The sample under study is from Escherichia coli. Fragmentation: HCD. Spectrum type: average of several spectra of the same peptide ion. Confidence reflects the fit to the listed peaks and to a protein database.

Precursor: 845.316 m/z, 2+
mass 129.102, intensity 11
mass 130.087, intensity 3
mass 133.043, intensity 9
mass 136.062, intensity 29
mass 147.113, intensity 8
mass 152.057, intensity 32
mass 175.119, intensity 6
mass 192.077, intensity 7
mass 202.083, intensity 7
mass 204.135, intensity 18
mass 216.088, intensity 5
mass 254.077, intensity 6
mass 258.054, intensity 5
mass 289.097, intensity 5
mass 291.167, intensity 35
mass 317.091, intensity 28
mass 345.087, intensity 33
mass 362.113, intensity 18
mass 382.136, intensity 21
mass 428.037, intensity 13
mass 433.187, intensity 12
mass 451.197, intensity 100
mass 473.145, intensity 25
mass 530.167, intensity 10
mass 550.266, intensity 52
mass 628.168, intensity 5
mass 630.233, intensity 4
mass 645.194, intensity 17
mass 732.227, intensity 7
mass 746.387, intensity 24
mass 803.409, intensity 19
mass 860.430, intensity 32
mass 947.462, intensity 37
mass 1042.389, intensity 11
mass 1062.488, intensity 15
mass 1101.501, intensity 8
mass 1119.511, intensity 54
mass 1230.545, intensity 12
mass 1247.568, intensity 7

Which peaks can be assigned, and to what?
y1 +K = 147.11, y2 +G = 204.14, y3 +S = 291.17, y4 +C[+57.0215] = 451.20, y5 +V = 550.27, y7 +PV = 746.39, y8 +G = 803.41, y9 +G = 860.43, y10 +S = 947.46, y11 +D = 1062.49, y12 +G = 1119.51, y13 +Q = 1247.57, y1-H2O = 129.10, y1-NH3 = 130.09, y4-H2O = 433.19, y12-H2O = 1101.50, y13-NH3 = 1230.55, b3-H3PO4 = 345.09, b4-H3PO4 = 473.15, b5-H3PO4 = 530.17, b6-H3PO4 = 645.19, b7-H3PO4 = 732.23, b11-H3PO4 = 1042.39, int. SGG = 202.08, int. C[+57.0215]Q = 289.10, imm C(cam) = 133.04

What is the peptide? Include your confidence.
DS[+79.9663]C[+57.0215]QGDSGGPVVC[+57.0215]SGK
Confidence in the match: high, 99%

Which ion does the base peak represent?
m/z 451.197 is due to y4, that is, the last 4 residues (CSGK), charge 1+.

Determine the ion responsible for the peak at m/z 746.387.
The peak at m/z 746.387 is the ion y7, which here means the last 7 residues (PVVCSGK), charge 1+.

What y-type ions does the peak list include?
y1, y2, y3, y4, y5, y7, y8, y9, y10, y11, y12 and y13.